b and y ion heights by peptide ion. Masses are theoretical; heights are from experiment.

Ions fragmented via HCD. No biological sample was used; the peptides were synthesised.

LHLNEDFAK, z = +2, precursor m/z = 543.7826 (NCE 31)
147.11	23	y1
218.15	9	y2
251.15	78	b2
364.23	15	b3
480.25	6	y4
487.24	100	y8++
607.32	4	b5
722.35	9	b6
723.33	25	y6
836.41	71	y7
869.42	6	b7
940.45	5	b8
973.47	7	y8

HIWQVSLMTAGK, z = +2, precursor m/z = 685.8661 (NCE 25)
147.11	8	y1
204.13	8	y2
251.15	77	b2
275.17	4	y3
376.22	8	y4
437.23	8	b3
507.26	3	y5
565.29	10	b4
617.34	4	y11++
664.36	10	b5
707.38	17	y7
806.44	8	y8
864.47	4	b7
934.50	19	y9
995.51	3	b8
1120.58	100	y10
1233.67	11	y11

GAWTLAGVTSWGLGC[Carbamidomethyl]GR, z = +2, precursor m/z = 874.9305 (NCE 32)
129.07	2	b2
175.12	7	y1
232.14	6	y2
315.15	12	b3
392.17	3	y3
416.19	16	b4
449.19	16	y4
529.28	5	b5
562.28	6	y5
600.31	8	b6
619.30	30	y6
657.34	2	b7
756.40	2	b8
805.38	33	y7
892.41	32	y8
993.46	66	y9
1092.53	16	y10
1149.55	100	y11
1220.58	86	y12
1333.67	22	y13
1434.72	11	y14

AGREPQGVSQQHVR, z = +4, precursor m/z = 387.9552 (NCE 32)
129.07	10	b2
143.09	1	b3++
175.12	67	y1
206.13	11	y3++
207.61	13	b4++
252.14	1	y6+++
256.13	19	b5++
270.16	2	y4++
274.19	52	y2
285.17	35	b3
320.16	6	b6++
334.19	5	y5++
348.67	2	b7++
377.70	84	y6++
379.20	2	y10+++
398.21	3	b8++
411.25	95	y3
414.21	82	b4
427.24	9	y7++
441.73	1	b9++
455.75	20	y8++
474.25	1	y12+++
493.26	7	y13+++
511.26	41	b5
519.78	1	y9++
539.30	95	y4
638.31	1	b12++
639.32	5	b6
667.36	37	y5
696.34	13	b7
754.40	100	y6
853.46	3	y7
882.44	1	b9
910.49	4	y8

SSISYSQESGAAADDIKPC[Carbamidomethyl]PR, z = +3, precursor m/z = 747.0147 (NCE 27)
175.07	10	b2
175.12	2	y1
272.17	3	y2
288.16	12	b3
329.18	2	y5++
375.19	17	b4
385.72	2	y6++
432.20	2	y3
443.23	2	y7++
529.26	26	y4
536.27	2	y9++
538.25	3	b5
571.78	6	y10++
607.30	3	y11++
635.81	12	y12++
657.35	8	y5
679.33	38	y13++
743.85	35	y14++
770.43	9	y6
807.88	24	y15++
851.40	100	y16++
885.46	5	y7
932.93	46	y17++
976.44	78	y18++
1000.49	6	y8
1032.99	6	y19++
1071.53	6	y9
1076.50	2	y20++
1142.56	6	y10
1213.60	2	y11
1270.62	2	y12
1357.65	5	y13

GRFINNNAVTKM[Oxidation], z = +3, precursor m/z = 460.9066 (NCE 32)
166.05	25	y1
214.13	11	b2
247.64	2	y4++
294.15	45	y2
351.69	3	b6++
361.20	14	b3
395.20	100	y3
408.71	6	b7++
444.23	17	b8++
454.22	13	y8++
474.28	36	b4
494.26	66	y4
565.30	28	y5
588.33	47	b5
702.37	52	b6
793.39	2	y7
816.41	22	b7
887.45	10	b8

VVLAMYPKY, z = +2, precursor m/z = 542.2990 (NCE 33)
182.08	3	y1
199.14	60	b2
310.18	14	y2
312.23	11	b3
351.17	1	y5++
383.27	4	b4
407.23	100	y3
570.29	23	y4
701.33	18	y5
772.37	34	y6
885.45	64	y7
984.52	7	y8

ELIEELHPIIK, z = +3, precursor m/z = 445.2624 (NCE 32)
147.11	37	y1
235.67	4	y4++
243.13	34	b2
260.20	32	y2
304.20	14	y5++
356.22	1	b3
360.74	10	y6++
373.28	6	y3
425.26	8	y7++
470.33	100	y4
485.26	2	b4
489.78	22	y8++
546.33	8	y9++
607.39	22	y5
720.48	13	y6
849.52	16	y7
978.56	13	y8

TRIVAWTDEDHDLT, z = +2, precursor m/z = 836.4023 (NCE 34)
120.07	1	y1
233.15	1	y2
258.16	6	b2
371.24	3	b3
470.31	11	b4
485.24	5	y4
541.35	13	b5
594.29	1	b10++
600.26	2	y5
662.82	18	b11++
720.33	100	b12++
727.42	15	b6
729.30	2	y6
776.87	7	b13++
785.88	1	y13++
828.47	5	b7
844.33	1	y7
943.50	27	b8
945.38	1	y8
1072.54	10	b9
1131.46	1	y9
1187.57	58	b10
1202.50	1	y10
1301.56	1	y11
1324.63	1	b11
1414.65	1	y12
1439.66	1	b12

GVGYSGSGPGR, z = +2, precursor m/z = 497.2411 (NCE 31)
157.10	27	b2
175.12	22	y1
214.12	18	b3
386.21	10	y4
390.69	6	y8++
473.25	14	y5
530.27	40	y6
617.30	100	y7
780.36	14	y8
819.36	16	b10
837.38	86	y9

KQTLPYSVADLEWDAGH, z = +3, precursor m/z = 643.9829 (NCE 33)
156.08	100	y1
213.10	58	y2
257.16	6	b2
284.14	54	y3
284.68	8	b5++
293.12	2	y5++
358.21	4	b3
366.21	2	b6++
399.16	51	y4
409.72	10	b7++
414.19	1	y7++
459.26	3	b8++
471.29	53	b4
494.78	2	b9++
568.35	7	b5
585.24	61	y5
714.28	34	y6
731.41	18	b6
818.44	31	b7
827.37	12	y7
837.39	1	y15++
917.51	11	b8
942.40	18	y8
988.55	2	b9
1013.43	14	y9
1103.57	15	b10
1112.50	2	y10
1199.53	1	y11

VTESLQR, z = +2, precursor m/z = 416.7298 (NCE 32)
175.12	19	y1
201.12	20	b2
303.18	9	y2
330.17	1	b3
367.20	1	y6++
416.26	10	y3
417.20	1	b4
503.29	65	y4
632.34	100	y5
733.38	80	y6

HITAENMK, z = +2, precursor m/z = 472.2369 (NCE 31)
147.11	18	y1
251.15	48	b2
278.15	13	y2
392.20	16	y3
423.24	9	b4
552.28	9	b5
592.28	12	y5
666.32	12	b6
693.32	100	y6
806.41	39	y7